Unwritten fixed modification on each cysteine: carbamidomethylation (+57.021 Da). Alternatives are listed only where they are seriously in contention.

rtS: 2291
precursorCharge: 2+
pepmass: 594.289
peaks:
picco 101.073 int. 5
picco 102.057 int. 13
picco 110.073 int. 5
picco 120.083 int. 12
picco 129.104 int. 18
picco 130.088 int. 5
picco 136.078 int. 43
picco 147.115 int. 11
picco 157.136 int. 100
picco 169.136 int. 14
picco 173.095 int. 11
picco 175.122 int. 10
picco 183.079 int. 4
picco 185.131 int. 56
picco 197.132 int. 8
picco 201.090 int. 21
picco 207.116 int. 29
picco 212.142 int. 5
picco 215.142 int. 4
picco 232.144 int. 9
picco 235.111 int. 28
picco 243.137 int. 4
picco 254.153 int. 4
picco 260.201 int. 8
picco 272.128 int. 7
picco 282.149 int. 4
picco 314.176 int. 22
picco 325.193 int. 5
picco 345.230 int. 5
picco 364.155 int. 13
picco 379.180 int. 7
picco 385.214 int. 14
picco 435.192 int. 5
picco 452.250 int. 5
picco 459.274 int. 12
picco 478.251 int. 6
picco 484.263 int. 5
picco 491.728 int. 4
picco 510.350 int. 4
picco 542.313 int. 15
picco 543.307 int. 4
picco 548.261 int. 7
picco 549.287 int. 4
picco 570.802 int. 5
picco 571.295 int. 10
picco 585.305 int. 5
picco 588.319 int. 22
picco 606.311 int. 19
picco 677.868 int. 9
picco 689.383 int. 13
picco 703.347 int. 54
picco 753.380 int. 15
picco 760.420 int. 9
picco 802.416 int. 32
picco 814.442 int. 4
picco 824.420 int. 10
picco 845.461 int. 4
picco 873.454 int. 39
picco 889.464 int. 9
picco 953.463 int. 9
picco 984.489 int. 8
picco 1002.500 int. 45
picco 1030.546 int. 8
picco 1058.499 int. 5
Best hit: YAEAFGAVGM(ox)R [99%]
Modified residues: oxidation on M10 | Formula: C52H78N14O16S | Bonds covered: 8 of 10 | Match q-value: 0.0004 | Measured neutral mass: 1186.563 Da | Order taken from the database: Y1-A2, G9-M10
Matched peaks: 136.08 immonium Y, 207.12 a2+, 235.11 b2+, 606.31 y6+, 542.31 y6-CH4SO+, 753.38 y7+, 689.38 y7-CH4SO+, 364.16 b3+, 102.06 immonium E, 120.08 immonium F, 175.12 y1+, 824.42 y8+, 760.42 y8-CH4SO+, 889.46 y9-CH4SO+, 953.46 y9+, 272.13 AEA internal, 379.18 y3+, 478.25 y4+, 435.19 b4+, 549.29 y5+

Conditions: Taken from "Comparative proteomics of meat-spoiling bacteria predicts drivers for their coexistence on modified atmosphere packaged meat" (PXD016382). Sample conditions: material: bacterial cells; medium: meat simulation medium; time: exponential growth phase. The proteins had been digested by trypsin. Acquisition: HCD on Q Exactive HF-X.